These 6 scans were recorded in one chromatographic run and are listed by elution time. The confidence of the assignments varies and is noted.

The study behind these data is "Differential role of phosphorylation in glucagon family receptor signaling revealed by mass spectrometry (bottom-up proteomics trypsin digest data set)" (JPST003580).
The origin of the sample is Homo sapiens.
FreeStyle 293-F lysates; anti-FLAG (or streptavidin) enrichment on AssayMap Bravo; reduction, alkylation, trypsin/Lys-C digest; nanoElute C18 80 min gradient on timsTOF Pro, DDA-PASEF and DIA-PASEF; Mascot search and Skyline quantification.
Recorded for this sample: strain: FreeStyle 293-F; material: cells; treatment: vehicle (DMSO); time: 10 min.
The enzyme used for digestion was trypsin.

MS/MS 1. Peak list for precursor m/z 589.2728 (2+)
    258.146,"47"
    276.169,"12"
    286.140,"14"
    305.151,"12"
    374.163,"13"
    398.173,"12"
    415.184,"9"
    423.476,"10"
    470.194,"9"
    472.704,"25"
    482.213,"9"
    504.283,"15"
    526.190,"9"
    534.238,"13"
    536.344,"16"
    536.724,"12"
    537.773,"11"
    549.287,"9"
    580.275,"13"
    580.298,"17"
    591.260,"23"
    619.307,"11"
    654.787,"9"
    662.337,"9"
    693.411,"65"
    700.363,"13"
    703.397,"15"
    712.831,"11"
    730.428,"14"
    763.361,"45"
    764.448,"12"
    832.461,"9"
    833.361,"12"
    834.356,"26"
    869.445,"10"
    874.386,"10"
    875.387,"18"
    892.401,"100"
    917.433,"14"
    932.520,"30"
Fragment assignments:
276.17 y2 +TR
504.28 y4 +ID
619.31 y5 +D
763.36 y7 +GS
892.40 y8 +E
286.14 b2 +[Carbamidomethyl]-DL
415.18 b3 +E
374.16 y3-17
874.39 y8-18
875.39 y8-17
258.15 a2
580.28 precursor-18^2
Best hit: [Carbamidomethyl]-DLEGSDIDTR (prob. 0.65); alternatively D[Carbamidomethyl]LEGSDIDTR (prob. 0.05)

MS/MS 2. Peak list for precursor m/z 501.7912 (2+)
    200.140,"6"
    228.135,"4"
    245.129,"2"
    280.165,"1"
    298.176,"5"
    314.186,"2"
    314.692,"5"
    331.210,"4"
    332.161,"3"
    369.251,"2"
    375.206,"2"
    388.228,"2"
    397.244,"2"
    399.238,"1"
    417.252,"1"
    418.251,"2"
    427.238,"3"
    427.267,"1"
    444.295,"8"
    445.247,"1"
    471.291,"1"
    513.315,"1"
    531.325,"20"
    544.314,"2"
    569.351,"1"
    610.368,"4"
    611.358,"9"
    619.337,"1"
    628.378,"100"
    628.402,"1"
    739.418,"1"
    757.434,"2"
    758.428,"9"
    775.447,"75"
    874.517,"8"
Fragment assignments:
314.19 b2 +[Carbamidomethyl]-QK
427.27 b3 +L
245.13 y2-17
332.16 y3-17
445.25 y4-17
Best hit: [Carbamidomethyl]-QKLNLSSR (prob. 0.30); alternatively QK[Carbamidomethyl]LNLSSR (prob. 0.05)

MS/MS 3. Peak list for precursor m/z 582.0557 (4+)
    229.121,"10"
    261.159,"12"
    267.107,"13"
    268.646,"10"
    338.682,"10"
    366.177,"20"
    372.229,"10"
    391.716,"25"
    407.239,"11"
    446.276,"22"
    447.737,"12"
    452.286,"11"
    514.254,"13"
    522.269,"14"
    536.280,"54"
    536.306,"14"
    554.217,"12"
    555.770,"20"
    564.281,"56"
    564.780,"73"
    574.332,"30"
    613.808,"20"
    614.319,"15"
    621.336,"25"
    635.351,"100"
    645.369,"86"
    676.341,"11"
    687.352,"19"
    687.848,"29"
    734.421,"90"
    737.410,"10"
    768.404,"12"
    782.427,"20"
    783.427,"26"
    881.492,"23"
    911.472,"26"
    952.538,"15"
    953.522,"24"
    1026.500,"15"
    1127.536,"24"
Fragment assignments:
446.28 y4
574.33 y5 +Q
645.37 y6 +A
782.43 y7 +H
391.72 y7^2
911.47 y8 +E
1026.50 y9 +D
1127.54 y10 +T
564.28 y10^2
613.81 y11^2 +V
687.35 y12^2 +F
407.24 b4
536.28 b5 +E
268.65 b5^2
635.35 b6 +V
734.42 b7 +V
881.49 b8 +F
952.54 b9 +A
372.23 y3-17
555.77 y10-17^2
229.12 internal EV
267.11 internal HE
366.18 internal VHE
564.78 y10^2 iso1
687.85 y12^2 iso1
Best hit: LGVHEVVFAFVTDEHAQGTLR (prob. 0.99)
Theoretical neutral mass: 2324.1913 Da; Precursor mass error: +1.0 ppm; Matched intensity: 79%; Species: Homo sapiens; Cleavage: one end was not made by the enzyme

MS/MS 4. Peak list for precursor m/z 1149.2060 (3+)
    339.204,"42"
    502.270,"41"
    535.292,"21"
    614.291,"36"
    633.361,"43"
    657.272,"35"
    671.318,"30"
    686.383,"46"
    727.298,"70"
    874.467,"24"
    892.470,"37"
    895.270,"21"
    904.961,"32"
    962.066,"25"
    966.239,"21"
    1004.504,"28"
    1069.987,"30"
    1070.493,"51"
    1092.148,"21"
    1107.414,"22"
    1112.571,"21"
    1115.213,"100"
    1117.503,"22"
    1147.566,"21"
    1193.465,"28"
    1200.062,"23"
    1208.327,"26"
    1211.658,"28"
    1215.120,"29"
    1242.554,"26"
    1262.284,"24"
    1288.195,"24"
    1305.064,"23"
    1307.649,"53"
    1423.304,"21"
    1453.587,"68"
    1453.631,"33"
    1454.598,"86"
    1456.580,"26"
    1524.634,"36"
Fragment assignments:
614.29 y4
671.32 y5 +G
1193.47 y10
1453.59 y12 +PY
727.30 y12^2
1524.63 y13 +A
1069.99 y18^2
633.36 b5
892.47 b8 +SAT
1307.65 b13
874.47 b8-18
1147.57 b11-18
339.20 internal PLQ
502.27 internal PLQY
686.38 internal PLQYLA
1070.49 y18^2 iso1
1454.60 y12 iso1
Best hit: [Carbamidomethyl]-YTIVVSATASDAAPLQYLAPYSGC[Carbamidomethyl]SMGEYFR (prob. 0.35)

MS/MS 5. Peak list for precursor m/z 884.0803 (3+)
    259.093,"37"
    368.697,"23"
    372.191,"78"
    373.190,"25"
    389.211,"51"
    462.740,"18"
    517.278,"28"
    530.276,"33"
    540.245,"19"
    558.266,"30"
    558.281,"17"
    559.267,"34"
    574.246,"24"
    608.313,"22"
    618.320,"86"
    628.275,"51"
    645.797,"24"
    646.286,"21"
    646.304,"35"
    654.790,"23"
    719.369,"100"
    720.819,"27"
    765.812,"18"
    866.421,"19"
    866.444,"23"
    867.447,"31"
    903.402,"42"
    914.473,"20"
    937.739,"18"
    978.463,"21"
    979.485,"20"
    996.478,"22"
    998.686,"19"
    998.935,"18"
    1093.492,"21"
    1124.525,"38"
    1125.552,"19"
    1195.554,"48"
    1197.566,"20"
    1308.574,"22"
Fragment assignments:
389.21 y3 +NQK
517.28 y4 +Q
618.32 y5 +T
719.37 y6 +T
866.44 y7 +F
1124.53 y9 +EE
1195.55 y10 +A
372.19 b3 +[Carbamidomethyl]-SLN
558.27 b4 +W
978.46 b8
1093.49 b9 +D
1308.57 b11 +NT
628.28 b5-17
530.28 a4
259.09 internal EE
Best hit: [Carbamidomethyl]-SLNWSSFVDNTFAEEFTTQNQK (prob. 0.65)

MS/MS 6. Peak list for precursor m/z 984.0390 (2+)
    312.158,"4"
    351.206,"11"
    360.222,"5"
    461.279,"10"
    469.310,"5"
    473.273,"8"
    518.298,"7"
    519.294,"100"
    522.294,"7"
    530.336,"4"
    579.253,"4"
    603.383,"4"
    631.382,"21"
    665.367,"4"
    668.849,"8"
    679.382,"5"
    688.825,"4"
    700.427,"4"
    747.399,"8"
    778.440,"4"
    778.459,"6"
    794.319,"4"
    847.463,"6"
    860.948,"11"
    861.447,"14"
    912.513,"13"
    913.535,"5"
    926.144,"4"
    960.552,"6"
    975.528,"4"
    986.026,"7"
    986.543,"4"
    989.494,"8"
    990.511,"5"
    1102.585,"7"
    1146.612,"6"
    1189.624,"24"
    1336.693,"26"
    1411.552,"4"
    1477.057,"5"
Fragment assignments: none made
Best hit: no peptide assigned